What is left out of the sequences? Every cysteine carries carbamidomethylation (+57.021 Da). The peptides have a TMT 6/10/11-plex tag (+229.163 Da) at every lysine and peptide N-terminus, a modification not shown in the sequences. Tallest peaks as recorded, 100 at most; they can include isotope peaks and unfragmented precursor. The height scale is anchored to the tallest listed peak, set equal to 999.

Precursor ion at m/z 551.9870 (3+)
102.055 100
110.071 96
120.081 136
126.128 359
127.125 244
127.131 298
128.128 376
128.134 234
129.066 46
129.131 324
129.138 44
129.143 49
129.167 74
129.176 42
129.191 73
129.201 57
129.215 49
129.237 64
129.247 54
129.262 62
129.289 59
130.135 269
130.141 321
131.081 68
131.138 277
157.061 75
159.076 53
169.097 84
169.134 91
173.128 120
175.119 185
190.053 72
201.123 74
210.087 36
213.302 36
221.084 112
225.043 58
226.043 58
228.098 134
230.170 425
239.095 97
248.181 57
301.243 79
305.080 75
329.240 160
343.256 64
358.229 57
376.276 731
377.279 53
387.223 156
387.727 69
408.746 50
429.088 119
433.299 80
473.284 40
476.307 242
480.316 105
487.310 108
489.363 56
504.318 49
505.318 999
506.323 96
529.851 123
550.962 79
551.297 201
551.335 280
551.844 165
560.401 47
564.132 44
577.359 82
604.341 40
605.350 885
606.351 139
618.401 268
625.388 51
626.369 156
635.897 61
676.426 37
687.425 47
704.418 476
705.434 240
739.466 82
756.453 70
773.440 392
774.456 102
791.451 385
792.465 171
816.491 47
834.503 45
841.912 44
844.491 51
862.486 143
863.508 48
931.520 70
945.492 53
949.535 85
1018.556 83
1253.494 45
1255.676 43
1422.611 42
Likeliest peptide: VFEVSASSLEK (secure, 99%)
Modifications: only the fixed ones; Molecular formula: C69[13C]8H126N14[15N]2O23; Precursor error: +0.1 ppm; Matched intensity: 67%; Bonds covered: 10 of 10; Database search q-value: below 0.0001; Measured neutral mass: 1652.939 Da; Order not fixed by the main ion series: none
Peak annotations:
imm(E) 102.06
imm(F) 120.08
tag reporter 126.13
tag reporter 127.13
tag reporter 127.13
tag reporter 128.13
tag reporter 128.13
tag reporter 129.13
tag reporter 129.14
tag reporter 129.14
tag reporter 130.14
tag reporter 130.14
internal SA-CO 131.08
tag reporter 131.14
internal SA 159.08
internal SL-CO 173.13
internal SL 201.12
tag ion 230.17
a1 301.24
b1 329.24
y1 376.28
y1 isotope 377.28
b2 476.31
y2-H2O 487.31
y2 505.32
y2 isotope 506.32
a3 577.36
b3 605.35
b3 isotope 606.35
y3 618.40
a4 676.43
y4-H2O 687.43
b4 704.42
y4 705.43
b5-H2O 773.44
y5-H2O 774.46
b5 791.45
y5 792.47
b6 862.49
y6 863.51

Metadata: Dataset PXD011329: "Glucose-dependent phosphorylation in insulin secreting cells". Material from Rattus norvegicus was analysed. Experimental condition: strain: INS-1E; material: cell lysate; medium: Krebs-Ringer bicarbonate HEPES buffer; multiplexed conditions: high glucose 16.7 mM and low glucose 2.5 mM at 5, 30 and 60 min. enzyme=trypsin. The spectra were recorded on LTQ Orbitrap Elite.